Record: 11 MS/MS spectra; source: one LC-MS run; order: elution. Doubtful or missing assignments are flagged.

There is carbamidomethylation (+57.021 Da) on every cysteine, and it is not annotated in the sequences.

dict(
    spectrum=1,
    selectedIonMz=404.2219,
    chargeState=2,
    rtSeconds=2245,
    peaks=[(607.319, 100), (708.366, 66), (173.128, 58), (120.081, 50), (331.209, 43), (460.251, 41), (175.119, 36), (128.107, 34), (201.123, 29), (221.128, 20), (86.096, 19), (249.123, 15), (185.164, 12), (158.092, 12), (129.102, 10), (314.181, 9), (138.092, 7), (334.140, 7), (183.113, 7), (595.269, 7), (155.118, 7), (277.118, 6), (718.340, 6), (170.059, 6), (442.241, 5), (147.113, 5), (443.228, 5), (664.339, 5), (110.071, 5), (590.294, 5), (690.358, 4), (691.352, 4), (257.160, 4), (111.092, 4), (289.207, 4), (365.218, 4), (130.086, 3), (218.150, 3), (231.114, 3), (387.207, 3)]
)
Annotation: 120.08 = F immonium; 158.09 = y1-NH3; 173.13 = a2; 175.12 = y1; 183.11 = b2-H2O; 201.12 = b2; 221.13 = int(TF-CO); 231.11 = int(TF-H2O); 249.12 = int(TF); 257.16 = y2-NH3; 277.12 = int(FE); 314.18 = y3-NH3; 331.21 = y3; 334.14 = int(FEG); 442.24 = y4-H2O; 443.23 = y4-NH3; 460.25 = y4; 590.29 = y5-NH3; 607.32 = y5; 690.36 = y6-H2O; 708.37 = y6
Peptide: VTFEGVR
Posterior probability: 0.95
Calculated mass: 806.4287 Da
Intensity explained: 78%
Bond coverage: 5 of 6
Source protein: Acyl-CoA dehydrogenase-like protein (Rmet_4575, Q1LEI9)
Position in protein: 210-216
Residues whose order the peaks leave open: G5-V6

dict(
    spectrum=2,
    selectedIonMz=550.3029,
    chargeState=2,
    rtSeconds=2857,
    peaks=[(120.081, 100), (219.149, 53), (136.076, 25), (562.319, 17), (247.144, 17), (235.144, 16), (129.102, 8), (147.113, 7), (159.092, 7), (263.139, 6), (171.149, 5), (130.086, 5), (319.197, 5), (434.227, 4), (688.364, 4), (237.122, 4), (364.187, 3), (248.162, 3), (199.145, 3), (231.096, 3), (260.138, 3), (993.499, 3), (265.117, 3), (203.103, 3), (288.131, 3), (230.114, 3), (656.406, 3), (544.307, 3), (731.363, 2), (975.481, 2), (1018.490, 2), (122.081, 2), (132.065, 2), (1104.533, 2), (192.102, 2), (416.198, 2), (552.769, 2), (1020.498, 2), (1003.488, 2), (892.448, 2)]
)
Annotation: 129.10 = y1-H2O; 130.09 = y1-NH3; 147.11 = y1; 203.10 = a2; 231.10 = b2; 656.41 = y6
Peptide: TEVNPVALEK
Posterior probability: 0.40

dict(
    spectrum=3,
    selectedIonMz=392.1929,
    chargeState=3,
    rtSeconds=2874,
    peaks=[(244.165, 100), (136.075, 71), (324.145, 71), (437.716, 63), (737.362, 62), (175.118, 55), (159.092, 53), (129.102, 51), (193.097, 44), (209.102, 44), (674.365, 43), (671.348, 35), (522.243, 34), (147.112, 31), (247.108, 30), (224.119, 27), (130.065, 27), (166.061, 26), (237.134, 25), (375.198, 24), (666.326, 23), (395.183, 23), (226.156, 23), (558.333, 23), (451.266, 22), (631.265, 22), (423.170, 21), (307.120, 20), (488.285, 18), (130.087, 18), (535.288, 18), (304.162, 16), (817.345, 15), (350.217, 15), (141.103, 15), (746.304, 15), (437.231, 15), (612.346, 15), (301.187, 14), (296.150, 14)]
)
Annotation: 136.08 = Y immonium; 159.09 = W immonium; 175.12 = y1; 304.16 = y2; 375.20 = y3; 395.18 = int(AHW); 437.23 = int(HWL); 488.29 = y4; 674.37 = y5
Peptide: EYAHWLAER
Posterior probability: 0.90
Calculated mass: 1173.5567 Da
Intensity explained: 25%
Bond coverage: 5 of 8
Source protein: Dienelactone hydrolase or related enzyme (Rmet_0047, Q1LSE3)
Position in protein: 148-156
Residues whose order the peaks leave open: E1-H4

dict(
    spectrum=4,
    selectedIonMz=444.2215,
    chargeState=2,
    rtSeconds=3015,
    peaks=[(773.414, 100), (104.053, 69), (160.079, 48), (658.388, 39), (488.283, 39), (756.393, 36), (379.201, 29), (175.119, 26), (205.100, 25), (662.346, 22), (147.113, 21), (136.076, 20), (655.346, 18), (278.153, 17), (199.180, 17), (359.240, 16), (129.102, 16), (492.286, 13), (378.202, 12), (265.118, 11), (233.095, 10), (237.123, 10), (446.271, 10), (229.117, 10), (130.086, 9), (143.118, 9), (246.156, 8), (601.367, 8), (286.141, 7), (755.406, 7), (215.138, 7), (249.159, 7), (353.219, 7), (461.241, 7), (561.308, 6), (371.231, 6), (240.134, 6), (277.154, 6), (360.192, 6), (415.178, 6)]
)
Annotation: 104.05 = M immonium; 129.10 = y1-H2O; 130.09 = y1-NH3; 136.08 = Y immonium; 147.11 = y1; 205.10 = a2; 233.10 = b2; 278.15 = y2; 360.19 = int(TYL-H2O); 378.20 = int(TYL); 379.20 = y3; 492.29 = y4; 655.35 = y5; 756.39 = y6
Peptide: MTYLTMK
Posterior probability: 0.95
Calculated mass: 886.4292 Da
Intensity explained: 40%
Bond coverage: 6 of 6
Source protein: Phosphate-binding protein PstS (pstS, Q1LLB2)
Position in protein: 226-232
Residues whose order the peaks leave open: none

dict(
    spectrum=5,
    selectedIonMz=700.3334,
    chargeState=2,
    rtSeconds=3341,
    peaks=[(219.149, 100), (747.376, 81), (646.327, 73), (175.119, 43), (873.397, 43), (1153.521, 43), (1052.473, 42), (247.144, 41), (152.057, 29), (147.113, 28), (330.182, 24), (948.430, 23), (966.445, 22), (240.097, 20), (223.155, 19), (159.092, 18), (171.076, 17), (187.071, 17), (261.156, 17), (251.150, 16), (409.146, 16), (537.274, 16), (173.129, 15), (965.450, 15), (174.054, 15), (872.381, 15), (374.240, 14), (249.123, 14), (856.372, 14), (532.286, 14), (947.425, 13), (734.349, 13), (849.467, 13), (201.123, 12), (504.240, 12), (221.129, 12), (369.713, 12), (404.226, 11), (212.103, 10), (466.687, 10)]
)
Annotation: nothing assigned
Peptide: unidentified

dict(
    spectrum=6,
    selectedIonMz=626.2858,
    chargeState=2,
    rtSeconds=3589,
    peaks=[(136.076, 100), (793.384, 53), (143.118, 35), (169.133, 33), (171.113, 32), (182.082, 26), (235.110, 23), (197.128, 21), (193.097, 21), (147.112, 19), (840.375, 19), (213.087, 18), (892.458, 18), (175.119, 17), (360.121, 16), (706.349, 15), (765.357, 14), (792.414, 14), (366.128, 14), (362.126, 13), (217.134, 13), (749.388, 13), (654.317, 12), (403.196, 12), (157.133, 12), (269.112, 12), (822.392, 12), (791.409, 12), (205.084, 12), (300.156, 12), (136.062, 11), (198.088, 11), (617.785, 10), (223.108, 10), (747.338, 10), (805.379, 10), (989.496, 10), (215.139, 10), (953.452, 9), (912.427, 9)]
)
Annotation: nothing assigned
Peptide: no confident match

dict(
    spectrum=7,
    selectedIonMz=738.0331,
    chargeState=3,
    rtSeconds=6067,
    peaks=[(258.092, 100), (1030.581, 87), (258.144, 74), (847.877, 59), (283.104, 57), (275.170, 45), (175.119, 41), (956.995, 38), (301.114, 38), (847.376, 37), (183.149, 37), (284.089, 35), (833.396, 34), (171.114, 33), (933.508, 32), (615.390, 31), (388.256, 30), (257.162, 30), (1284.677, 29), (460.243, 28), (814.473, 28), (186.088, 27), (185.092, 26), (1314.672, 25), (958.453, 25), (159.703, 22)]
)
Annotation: nothing assigned
Peptide: none found

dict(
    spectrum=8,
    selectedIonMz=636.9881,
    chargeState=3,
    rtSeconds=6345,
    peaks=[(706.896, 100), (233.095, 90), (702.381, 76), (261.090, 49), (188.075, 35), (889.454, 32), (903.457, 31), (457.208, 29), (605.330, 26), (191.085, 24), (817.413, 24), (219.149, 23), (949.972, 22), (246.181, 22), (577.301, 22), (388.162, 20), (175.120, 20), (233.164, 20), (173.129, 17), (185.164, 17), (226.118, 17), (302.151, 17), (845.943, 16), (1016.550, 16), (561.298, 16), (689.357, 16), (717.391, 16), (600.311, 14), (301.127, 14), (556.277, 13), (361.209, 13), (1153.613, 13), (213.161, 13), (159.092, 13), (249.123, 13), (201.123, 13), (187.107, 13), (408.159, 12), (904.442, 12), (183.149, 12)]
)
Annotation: 175.12 = y1; 191.09 = a2; 561.30 = y5; 706.90 = y13²⁺; 717.39 = y7; 845.94 = y15²⁺; 889.45 = y16²⁺
Peptide: MSYDPIRDLTGVSEIGR
Posterior probability: 0.90
Calculated mass: 1907.9411 Da
Intensity explained: 23%
Bond coverage: 6 of 16
Source protein: Extra-cytoplasmic Solute Receptor (bug, Q1LML9)
Position in protein: 121-137
Residues whose order the peaks leave open: Y3-D4, P5-T10, G11-V12, S13-G16
Likely interfering peptide: MEFVSYHLSNPPFDVK/3 at m/z 637.31, with 246.18 = y2; 261.09 = b2; 361.21 = y3; 408.16 = b3; 605.33 = y5; 702.38 = y6; 903.46 = y8

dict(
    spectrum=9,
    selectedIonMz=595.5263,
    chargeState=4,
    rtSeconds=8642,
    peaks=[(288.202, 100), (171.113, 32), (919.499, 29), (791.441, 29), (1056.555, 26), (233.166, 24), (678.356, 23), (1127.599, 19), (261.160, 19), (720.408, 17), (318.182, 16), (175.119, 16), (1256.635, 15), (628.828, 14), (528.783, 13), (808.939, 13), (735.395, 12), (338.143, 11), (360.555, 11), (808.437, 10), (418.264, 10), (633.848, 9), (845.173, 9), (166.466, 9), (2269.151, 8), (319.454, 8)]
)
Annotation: nothing assigned
Peptide: none found
A peptide near this m/z would explain some peaks: VAFLVEAHQAGIFDIR/3 at m/z 595.99, with 171.11 = b2; 175.12 = y1; 288.20 = y2; 318.18 = b3; 720.41 = y6; 791.44 = y7; 919.50 = y8; 1056.56 = y9; 1127.60 = y10; 1256.64 = y11

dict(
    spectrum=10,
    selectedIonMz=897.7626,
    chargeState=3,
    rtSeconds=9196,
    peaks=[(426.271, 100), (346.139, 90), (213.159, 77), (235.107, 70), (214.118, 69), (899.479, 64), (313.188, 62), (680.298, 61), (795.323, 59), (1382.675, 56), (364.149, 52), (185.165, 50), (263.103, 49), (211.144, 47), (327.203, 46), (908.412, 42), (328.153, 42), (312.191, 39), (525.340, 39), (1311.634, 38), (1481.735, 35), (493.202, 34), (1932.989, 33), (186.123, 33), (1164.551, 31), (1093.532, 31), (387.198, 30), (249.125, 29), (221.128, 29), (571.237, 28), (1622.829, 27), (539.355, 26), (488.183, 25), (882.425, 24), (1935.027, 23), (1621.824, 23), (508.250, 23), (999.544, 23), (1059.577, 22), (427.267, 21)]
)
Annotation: nothing assigned
Peptide: unassigned

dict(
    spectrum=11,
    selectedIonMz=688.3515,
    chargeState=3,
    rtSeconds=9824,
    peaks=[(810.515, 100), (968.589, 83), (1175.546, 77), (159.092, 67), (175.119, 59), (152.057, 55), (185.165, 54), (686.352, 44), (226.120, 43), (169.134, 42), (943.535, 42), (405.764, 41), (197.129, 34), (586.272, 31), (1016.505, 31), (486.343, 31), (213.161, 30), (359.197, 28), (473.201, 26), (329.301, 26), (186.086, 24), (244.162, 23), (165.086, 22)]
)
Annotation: nothing assigned
Peptide: not identified

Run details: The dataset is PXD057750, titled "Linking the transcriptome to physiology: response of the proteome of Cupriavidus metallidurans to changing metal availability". The analysed material came from Cupriavidus metallidurans CH34. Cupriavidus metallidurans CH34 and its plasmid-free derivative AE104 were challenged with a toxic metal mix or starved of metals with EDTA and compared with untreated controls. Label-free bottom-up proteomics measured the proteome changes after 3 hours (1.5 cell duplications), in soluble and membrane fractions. Sample details: medium: Tris-buffered mineral salt medium with sodium gluconate. Enzyme: trypsin. The measurements used Orbitrap Exploris 480 as the mass spectrometer and HCD for fragmentation.